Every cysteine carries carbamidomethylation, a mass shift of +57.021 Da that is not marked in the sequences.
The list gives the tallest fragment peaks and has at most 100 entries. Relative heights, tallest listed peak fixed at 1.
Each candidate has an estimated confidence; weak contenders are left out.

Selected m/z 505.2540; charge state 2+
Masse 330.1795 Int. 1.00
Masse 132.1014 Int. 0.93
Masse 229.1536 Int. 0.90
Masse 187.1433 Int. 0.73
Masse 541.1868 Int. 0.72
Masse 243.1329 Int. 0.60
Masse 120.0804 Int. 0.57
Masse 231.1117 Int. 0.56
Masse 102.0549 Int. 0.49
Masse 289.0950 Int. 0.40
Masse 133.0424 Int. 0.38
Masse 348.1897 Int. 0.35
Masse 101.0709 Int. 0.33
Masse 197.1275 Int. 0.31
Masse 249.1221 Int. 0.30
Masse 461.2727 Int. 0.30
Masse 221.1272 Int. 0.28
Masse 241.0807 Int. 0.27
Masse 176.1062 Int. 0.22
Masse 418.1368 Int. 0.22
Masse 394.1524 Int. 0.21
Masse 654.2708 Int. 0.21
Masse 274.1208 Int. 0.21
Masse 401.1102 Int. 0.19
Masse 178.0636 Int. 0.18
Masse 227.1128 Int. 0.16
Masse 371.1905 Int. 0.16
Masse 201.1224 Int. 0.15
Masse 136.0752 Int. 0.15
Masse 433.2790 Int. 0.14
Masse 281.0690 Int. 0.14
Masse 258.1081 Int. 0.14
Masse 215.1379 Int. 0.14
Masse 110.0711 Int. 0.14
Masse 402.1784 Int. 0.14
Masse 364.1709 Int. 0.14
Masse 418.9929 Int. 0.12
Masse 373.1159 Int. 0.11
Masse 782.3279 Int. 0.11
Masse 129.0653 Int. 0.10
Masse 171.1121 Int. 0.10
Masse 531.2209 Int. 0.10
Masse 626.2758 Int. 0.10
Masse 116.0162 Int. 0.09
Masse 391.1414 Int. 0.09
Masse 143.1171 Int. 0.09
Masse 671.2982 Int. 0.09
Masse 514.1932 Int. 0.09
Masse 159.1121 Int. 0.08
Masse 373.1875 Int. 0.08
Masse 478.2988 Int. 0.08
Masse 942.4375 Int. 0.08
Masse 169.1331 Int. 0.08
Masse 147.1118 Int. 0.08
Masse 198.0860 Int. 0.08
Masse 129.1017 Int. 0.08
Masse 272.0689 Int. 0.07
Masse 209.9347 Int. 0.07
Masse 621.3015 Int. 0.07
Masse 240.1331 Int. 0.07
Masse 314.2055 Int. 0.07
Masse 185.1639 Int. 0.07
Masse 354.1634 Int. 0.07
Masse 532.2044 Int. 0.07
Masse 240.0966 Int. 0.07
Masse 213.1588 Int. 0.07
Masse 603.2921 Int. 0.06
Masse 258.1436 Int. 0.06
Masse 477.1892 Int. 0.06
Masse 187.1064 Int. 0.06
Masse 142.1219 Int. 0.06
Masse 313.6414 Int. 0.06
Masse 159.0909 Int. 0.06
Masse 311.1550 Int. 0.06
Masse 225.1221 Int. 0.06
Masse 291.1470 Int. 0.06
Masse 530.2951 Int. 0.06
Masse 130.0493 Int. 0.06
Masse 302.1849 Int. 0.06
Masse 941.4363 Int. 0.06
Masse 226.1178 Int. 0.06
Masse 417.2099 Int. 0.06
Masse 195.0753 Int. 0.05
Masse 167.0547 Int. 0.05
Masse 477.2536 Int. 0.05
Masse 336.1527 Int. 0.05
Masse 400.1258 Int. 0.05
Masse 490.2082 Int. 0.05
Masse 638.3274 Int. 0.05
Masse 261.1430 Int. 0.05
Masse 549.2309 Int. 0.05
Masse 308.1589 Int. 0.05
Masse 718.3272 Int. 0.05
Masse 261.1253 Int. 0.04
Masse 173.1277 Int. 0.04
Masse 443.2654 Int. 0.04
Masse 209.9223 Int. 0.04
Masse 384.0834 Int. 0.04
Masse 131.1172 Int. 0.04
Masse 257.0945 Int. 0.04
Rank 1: FTVLCQEL
Certainty: 0.99
Molecular formula: C45H72N10O14S
Calculated mass: 1008.4950 Da
Mass error: -1.6 ppm
Intensity explained: 44%
Bond coverage: 6 of 7
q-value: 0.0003
Termini: one end was not made by the enzyme
Stretches of unproven order: F1-T2
Fragment ions: Imm-Q = 101.0709; Imm-E = 102.0549; Imm-F = 120.0804; y1 = 132.1014; Imm-C(cam) = 133.0424; a2 = 221.1272; b2-18 = 231.1117; y2-18 = 243.1329; b2 = 249.1221; y2 = 261.1430; int(TVL) = 314.2055; b3-18 = 330.1795; b3 = 348.1897; y3-18 = 371.1905; int(VLC) = 373.1875; int(CQE-18) = 400.1258; int(LCQ) = 402.1784; int(CQE) = 418.1368; a4 = 433.2790; b4-18 = 443.2654; b4 = 461.2727; y4-18 = 531.2209; y4-17 = 532.2044; y4 = 549.2309; b5-18 = 603.2921; b5 = 621.3015

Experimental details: The sample was prepared from Actinia fragacea. Recorded for this sample: extract: SDT buffer protein extract, trypsin digest. The enzyme used for digestion was trypsin. MS/MS on Q Exactive HF, fragmentation by HCD.